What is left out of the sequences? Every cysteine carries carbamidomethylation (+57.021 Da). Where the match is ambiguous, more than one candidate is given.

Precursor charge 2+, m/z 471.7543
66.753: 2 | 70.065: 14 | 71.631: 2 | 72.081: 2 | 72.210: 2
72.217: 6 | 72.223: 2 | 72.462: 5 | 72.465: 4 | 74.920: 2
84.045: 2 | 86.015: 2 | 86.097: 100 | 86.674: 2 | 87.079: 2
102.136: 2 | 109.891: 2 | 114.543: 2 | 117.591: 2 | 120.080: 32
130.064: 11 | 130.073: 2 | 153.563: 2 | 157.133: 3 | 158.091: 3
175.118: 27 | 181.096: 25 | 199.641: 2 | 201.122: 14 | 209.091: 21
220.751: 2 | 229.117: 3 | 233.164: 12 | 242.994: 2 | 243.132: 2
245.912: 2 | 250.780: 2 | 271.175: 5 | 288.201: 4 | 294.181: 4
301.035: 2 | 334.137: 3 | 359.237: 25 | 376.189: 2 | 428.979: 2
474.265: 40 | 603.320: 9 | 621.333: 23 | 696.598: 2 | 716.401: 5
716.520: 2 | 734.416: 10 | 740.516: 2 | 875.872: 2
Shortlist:
- [Gln->pyro-Glu]-QPLFDAIR (confidence 99%)
Modifications: cyclisation to pyroglutamate on the N-terminus | Chemical formula: C44H67N11O12 | Theoretical neutral mass: 941.4971 Da | Precursor error: -3.2 ppm | Share of listed intensity explained: 76% | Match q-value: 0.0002 | Protein match: Putative RsbT co-antagonist protein rsbRA (NITMOv2_2687, A0A0K2GE18) | Protein positions: 101-108 | Protein's organism: Nitrospira moscoviensis | Residues the ladder does not order: Q1-P2
Peak labels:
66.753: 2 = unassigned | 70.065: 14 = Imm-P | 71.631: 2 = unassigned | 72.081: 2 = unassigned | 72.210: 2 = unassigned
72.217: 6 = unassigned | 72.223: 2 = unassigned | 72.462: 5 = unassigned | 72.465: 4 = unassigned | 74.920: 2 = unassigned
84.045: 2 = a1+ | 86.015: 2 = unassigned | 86.097: 100 = Imm-L/I | 86.674: 2 = unassigned | 87.079: 2 = unassigned
102.136: 2 = unassigned | 109.891: 2 = unassigned | 114.543: 2 = unassigned | 117.591: 2 = unassigned | 120.080: 32 = Imm-F
130.064: 11 = unassigned | 130.073: 2 = unassigned | 153.563: 2 = unassigned | 157.133: 3 = unassigned | 158.091: 3 = y1-NH3+
175.118: 27 = y1+ | 181.096: 25 = a2+ | 199.641: 2 = unassigned | 201.122: 14 = unassigned | 209.091: 21 = b2+
220.751: 2 = unassigned | 229.117: 3 = unassigned | 233.164: 12 = unassigned | 242.994: 2 = unassigned | 243.132: 2 = unassigned
245.912: 2 = unassigned | 250.780: 2 = unassigned | 271.175: 5 = y2-NH3+ | 288.201: 4 = y2+ | 294.181: 4 = a3+
301.035: 2 = unassigned | 334.137: 3 = internal-FDA | 359.237: 25 = y3+ | 376.189: 2 = unassigned | 428.979: 2 = unassigned
474.265: 40 = y4+ | 603.320: 9 = y5-H2O+ | 621.333: 23 = y5+ | 696.598: 2 = unassigned | 716.401: 5 = y6-H2O+
716.520: 2 = unassigned | 734.416: 10 = y6+ | 740.516: 2 = unassigned | 875.872: 2 = unassigned

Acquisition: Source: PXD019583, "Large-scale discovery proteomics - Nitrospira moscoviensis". In terms of species, the sample is from Nitrospira moscoviensis. Experimental condition: run type: fraction series; strain: M-1; genome: NZ_CP011801.1; material: cells; medium: NOB mineral salts medium with nitrite; setting: membrane bioreactor, steady state; extract: soluble protein fraction, high pH reversed-phase fractionated; fraction: high pH fraction 5. Protease: trypsin. Acquisition was done on Q Exactive.